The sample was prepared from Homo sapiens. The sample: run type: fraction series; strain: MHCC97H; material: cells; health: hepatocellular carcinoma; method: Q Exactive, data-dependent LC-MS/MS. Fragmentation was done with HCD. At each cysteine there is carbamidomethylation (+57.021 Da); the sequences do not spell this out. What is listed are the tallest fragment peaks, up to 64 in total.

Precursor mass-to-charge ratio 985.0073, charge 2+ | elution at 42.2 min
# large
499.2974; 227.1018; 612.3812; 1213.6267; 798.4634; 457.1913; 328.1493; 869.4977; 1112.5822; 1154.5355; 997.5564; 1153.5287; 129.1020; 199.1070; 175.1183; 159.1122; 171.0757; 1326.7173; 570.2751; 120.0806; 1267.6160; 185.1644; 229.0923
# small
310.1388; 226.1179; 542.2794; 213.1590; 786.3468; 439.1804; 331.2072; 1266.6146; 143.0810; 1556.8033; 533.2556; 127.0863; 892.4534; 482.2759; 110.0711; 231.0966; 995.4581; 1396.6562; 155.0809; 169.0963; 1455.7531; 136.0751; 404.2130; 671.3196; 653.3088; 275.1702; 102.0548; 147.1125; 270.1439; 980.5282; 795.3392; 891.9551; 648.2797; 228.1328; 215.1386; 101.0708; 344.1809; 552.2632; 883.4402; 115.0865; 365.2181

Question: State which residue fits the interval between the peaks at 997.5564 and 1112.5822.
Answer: The two peaks differ by 115.0258; this matches aspartate (D), residue mass 115.0269.

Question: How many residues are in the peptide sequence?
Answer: It has 18 residues.

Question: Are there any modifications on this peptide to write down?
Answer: No, none to report.

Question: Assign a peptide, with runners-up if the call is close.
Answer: {"SVPETELTDQAWLPAGVR": 0.99}

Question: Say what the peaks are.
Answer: {"499.2974": "y5+", "227.1018": "internal PE", "612.3812": "y6+", "1213.6267": "y11+", "798.4634": "y7+", "457.1913": "internal PETE", "328.1493": "internal PET", "869.4977": "y8+", "1112.5822": "y10+", "1154.5355": "b11-H2O+ iso1", "997.5564": "y9+", "1153.5287": "b11-H2O+", "199.1070": "internal PE-CO", "175.1183": "y1+", "159.1122": "a2+", "1326.7173": "y12+", "570.2751": "internal PETEL", "310.1388": "internal PET-H2O", "226.1179": "internal PAG", "331.2072": "y3+", "1556.8033": "y14+", "892.4534": "y16++ iso1", "482.2759": "y5-NH3+", "231.0966": "internal ET", "169.0963": "b2-H2O+", "1455.7531": "y13+", "671.3196": "internal PETELT", "102.0548": "E immonium", "980.5282": "y9-NH3+", "891.9551": "y16++", "228.1328": "internal AGV", "215.1386": "internal LT", "101.0708": "Q immonium", "344.1809": "internal TEL", "883.4402": "y16-NH3++"}

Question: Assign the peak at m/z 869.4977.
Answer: m/z 869.4977 is assigned as y8+, that is, the last 8 residues (AWLPAGVR), charge 1+.

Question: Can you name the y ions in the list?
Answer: y1, y3, y5, y6, y7, y8, y9, y10, y11, y12, y13, y14 and y16.

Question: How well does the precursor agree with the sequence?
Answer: The deviation from the calculated m/z of 985.0049 is +2.4 ppm.